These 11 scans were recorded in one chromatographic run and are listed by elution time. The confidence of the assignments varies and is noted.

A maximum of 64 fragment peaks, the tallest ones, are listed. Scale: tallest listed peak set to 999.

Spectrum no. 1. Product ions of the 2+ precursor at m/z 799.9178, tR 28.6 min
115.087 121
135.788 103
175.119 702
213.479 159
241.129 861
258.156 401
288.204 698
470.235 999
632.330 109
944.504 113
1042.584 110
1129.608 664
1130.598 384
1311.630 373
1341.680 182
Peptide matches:
#1 TRPDGQGGVVGTGELR (prob. 90%)
Precursor error: +2.4 ppm; Matched intensity: 85%; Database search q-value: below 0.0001; Precursor neutral mass: 1597.821 Da; Stretches of unproven order: T1-R2, P3-D4, G5-Q6, G7-V10, G11-E14
Peak identities:
b4	470.235
b2-NH3	241.129
y1	175.119
y2	288.204
y12	1129.608
b2	258.156
b14	1311.630
y14	1341.680
y10	944.504
y6	632.330

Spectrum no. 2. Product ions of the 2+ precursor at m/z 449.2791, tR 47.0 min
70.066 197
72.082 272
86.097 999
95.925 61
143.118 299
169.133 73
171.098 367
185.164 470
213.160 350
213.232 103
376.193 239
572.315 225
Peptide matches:
#1 IVLPVGSGR (prob. 90%)
Precursor error: -0.8 ppm; Matched intensity: 75%; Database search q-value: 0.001; Precursor neutral mass: 896.544 Da; Stretches of unproven order: I1-V2, P4-V5, G6-R9
Peak identities:
imm(L/I)	86.097
a2	185.164
b2	213.160
imm(V)	72.082
y4	376.193
y6	572.315
imm(P)	70.066

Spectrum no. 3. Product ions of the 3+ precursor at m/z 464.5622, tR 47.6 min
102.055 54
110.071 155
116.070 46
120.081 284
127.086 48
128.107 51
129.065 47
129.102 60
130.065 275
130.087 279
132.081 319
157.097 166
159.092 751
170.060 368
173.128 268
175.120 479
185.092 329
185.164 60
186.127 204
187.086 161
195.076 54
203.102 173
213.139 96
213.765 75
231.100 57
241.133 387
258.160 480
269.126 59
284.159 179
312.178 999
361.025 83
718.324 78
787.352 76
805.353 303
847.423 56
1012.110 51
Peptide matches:
#1 WVTTVSGSFDHR (prob. 90%)
Precursor error: +1.3 ppm; Matched intensity: 54%; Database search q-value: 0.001; Precursor neutral mass: 1390.665 Da; Stretches of unproven order: W1-V5, G7-D10
Peak identities:
y2	312.178
imm(W)	159.092
a2	258.160
y1	175.120
internal TT-H2O	185.092
y7	805.353
imm(F)	120.081
internal TT	203.102
imm(H)	110.071
y6	718.324
y7-H2O	787.352

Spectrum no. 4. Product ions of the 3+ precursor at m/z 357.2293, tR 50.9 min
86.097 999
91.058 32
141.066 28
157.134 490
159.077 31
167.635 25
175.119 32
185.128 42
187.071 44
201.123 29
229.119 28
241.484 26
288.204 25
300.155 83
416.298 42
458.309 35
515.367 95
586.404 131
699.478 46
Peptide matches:
#1 AIADLAVLRK (prob. 99%)
Precursor error: +0.5 ppm; Matched intensity: 91%; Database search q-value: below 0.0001; Precursor neutral mass: 1068.666 Da; Stretches of unproven order: A1-I2, A3-D4, L8-K10
Peak identities:
imm(L/I)	86.097
a2	157.134
y5	586.404
y4	515.367
internal IAD	300.155
y6	699.478
internal AD	187.071
y3	416.298
b2	185.128
internal AD-CO	159.077
internal DL-CO	201.123
internal DL	229.119

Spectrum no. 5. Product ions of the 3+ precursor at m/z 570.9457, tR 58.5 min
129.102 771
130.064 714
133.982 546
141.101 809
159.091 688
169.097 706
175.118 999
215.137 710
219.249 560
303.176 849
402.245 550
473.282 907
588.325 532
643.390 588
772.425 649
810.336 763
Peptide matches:
#1 ATEHAGENLAEWVGAR (prob. 90%)
Precursor error: +1.8 ppm; Matched intensity: 39%; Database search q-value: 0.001; Precursor neutral mass: 1709.815 Da; Stretches of unproven order: A1-N8, L9-E11, G14-A15
Peak identities:
y1	175.118
y3	303.176
b8	810.336
imm(W)	159.091
y4	402.245
y5	588.325

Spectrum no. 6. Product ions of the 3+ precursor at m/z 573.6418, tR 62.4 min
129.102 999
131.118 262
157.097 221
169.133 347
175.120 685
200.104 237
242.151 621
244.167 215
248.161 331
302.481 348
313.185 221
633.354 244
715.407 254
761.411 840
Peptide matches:
#1 LQAAGVSAM[Oxidation]IGAAASGVTK (prob. 90%)
Precursor error: +0.2 ppm; Matched intensity: 60%; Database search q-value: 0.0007; Precursor neutral mass: 1717.904 Da; Stretches of unproven order: L1-Q2, A4-I10, G11-A12, A13-V17, T18-K19
Peak identities:
y1-H2O	129.102
y9	761.411
b2	242.151
y2	248.161
y7	633.354
internal AAG	200.104
b3	313.185

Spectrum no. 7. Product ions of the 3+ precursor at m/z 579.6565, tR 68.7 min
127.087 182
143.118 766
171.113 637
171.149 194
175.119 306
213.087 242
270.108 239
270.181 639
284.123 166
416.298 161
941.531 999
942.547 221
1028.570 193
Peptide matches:
#1 GLVVGPDASPAELDKLR (prob. 90%)
Precursor error: +0.5 ppm; Matched intensity: 68%; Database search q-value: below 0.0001; Precursor neutral mass: 1735.948 Da; Stretches of unproven order: G1-L2, V4-A8, S9-D14, K15-L16
Peak identities:
a2	143.118
b3	270.181
b2	171.113
y1	175.119
internal PD	213.087
internal GPD	270.108
y9	1028.570
internal PDA	284.123
y3	416.298

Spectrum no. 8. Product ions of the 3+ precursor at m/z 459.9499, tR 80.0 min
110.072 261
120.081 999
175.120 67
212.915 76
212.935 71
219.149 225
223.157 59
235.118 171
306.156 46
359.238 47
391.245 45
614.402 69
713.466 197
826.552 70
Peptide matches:
#1 FVAPHIVAALALR (prob. 90%)
Precursor error: -1.0 ppm; Matched intensity: 90%; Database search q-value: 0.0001; Precursor neutral mass: 1376.828 Da; Stretches of unproven order: F1-H5, A8-L10, A11-L12
Peak identities:
imm(F)	120.081
imm(H)	110.072
a2	219.149
y7	713.466
internal PH	235.118
y8	826.552
y6	614.402
y1	175.120
y3	359.238
internal APH	306.156

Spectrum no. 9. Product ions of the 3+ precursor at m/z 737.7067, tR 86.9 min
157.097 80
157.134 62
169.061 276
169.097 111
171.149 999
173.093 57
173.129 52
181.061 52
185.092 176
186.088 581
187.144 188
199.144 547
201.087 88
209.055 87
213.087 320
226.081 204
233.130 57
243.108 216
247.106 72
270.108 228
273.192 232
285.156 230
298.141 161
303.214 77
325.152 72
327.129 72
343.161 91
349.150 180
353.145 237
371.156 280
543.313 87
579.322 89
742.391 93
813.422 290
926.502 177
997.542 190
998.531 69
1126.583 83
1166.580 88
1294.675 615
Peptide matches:
#1 VVGQYPDGTPAEALAYFERK (prob. 90%)
Precursor error: -1.1 ppm; Matched intensity: 72%; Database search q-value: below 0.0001; Precursor neutral mass: 2210.098 Da; Stretches of unproven order: G3-T9, P10-A11, F17-E18, R19-K20
Peak identities:
a2	171.149
y11	1294.675
internal GQ	186.088
b2	199.144
internal PD	213.087
y6	813.422
internal PDGT	371.156
internal VGQ	285.156
internal PDG	270.108
y8	997.542
internal GQY	349.150
y7	926.502
internal PD-CO	185.092
internal PAE	298.141
internal PA	169.097
y5	742.391
y4	579.322
internal AE	201.087
y9	1126.583
internal VG	157.097
y2	303.214
internal AE-CO	173.093

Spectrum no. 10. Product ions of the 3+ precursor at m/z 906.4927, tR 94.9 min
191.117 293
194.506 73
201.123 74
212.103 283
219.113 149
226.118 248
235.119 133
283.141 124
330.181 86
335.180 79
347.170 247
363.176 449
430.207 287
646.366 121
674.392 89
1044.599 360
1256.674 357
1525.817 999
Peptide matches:
#1 FAQTVGLLPQHPTAPDGITVAELVSR (prob. 60%)
Precursor neutral mass: 2716.456 Da
Peak identities:
y15	1525.817
internal PQH	363.176
y10	1044.599
y12	1256.674
a2	191.117
b4-H2O	430.207
internal PQ	226.118
b3	347.170
b2	219.113
internal HP	235.119
y6	674.392
internal TV	201.123

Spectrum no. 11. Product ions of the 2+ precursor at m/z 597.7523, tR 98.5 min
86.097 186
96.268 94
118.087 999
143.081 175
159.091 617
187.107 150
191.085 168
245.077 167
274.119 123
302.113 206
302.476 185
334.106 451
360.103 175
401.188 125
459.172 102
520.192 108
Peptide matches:
#1 SMDWVDEDVV (prob. 90%)
Precursor error: -0.8 ppm; Matched intensity: 77%; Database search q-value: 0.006; Precursor neutral mass: 1193.490 Da; Stretches of unproven order: S1-D3, V5-V9
Peak identities:
y1	118.087
imm(W)	159.091
b3	334.106
internal DW	302.113
internal DED	360.103
a2	191.085
internal DE	245.077
internal DW-CO	274.119
b4	520.192
internal VDED	459.172

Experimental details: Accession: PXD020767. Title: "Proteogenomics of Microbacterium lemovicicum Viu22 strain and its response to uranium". In terms of species, the sample is from Microbacterium sp. LEw-1055. Sample details: strain: Viu22. The protein sample was treated with trypsin for digestion. Source instrument: Q Exactive HF.